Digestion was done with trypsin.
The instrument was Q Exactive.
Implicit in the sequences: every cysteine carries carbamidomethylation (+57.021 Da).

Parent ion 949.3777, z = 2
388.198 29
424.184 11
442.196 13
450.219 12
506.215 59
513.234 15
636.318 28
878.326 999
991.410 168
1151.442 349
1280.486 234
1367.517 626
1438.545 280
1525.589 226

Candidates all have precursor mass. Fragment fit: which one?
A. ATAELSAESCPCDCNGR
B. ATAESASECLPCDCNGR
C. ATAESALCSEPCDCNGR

B

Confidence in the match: 99%
Fragment matches: 878.326 -> y_7, 1367.517 -> y_11, 1151.442 -> y_9, 1438.545 -> y_12, 1280.486 -> y_10, 1525.589 -> y_13, 991.410 -> y_8, 506.215 -> y_4, 513.234 -> b_6-H2O, 442.196 -> b_5-H2O